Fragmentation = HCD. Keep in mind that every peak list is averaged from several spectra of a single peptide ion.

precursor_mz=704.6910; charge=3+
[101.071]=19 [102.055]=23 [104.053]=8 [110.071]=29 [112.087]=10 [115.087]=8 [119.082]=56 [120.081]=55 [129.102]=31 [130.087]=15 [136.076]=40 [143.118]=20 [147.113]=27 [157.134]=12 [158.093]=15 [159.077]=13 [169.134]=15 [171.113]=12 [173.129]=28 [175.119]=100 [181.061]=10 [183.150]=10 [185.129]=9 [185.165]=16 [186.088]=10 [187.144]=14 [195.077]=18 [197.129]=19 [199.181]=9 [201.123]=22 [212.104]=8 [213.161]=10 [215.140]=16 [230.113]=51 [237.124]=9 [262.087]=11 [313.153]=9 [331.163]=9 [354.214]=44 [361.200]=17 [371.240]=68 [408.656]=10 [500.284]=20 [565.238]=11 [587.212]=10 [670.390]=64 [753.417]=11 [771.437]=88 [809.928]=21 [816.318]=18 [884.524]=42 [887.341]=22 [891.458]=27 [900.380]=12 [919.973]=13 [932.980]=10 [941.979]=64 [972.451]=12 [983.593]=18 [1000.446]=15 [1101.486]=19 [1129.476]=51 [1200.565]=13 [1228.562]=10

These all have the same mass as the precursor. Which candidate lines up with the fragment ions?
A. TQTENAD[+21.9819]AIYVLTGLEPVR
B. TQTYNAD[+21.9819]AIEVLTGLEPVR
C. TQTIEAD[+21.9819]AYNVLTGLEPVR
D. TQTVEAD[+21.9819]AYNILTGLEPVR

Option B. Matching the b and y ions to the spectrum gives 13 for A, 17 for B, 13 for C and 11 for D.

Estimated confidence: 99%
What each peak is:
175.119 y1
771.437 y7
371.240 y3
670.390 y6
941.979 y17^2
230.113 b2
1129.476 b10
354.214 y3-NH3
884.524 y8
136.076 Imm-Y
891.458 y16^2
102.055 Imm-E
887.341 b8
809.928 y15^2
143.118 GL-CO internal
500.284 y4
197.129 PV internal
101.071 Imm-Q
1101.486 a10
983.593 y9
816.318 b7
215.140 LT internal
185.165 VL-CO internal
158.093 y1-NH3
169.134 PV-CO internal
1000.446 b9
187.144 LT-CO internal
159.077 TG internal
1200.565 a11
157.134 AI-CO internal
171.113 GL internal
972.451 a9
753.417 y7-H2O
932.980 y17-H2O^2
1228.562 b11
112.087 Imm-R-NH3
213.161 VL internal
186.088 NA internal
185.129 AI internal
331.163 b3
313.153 b3-H2O
212.104 b2-H2O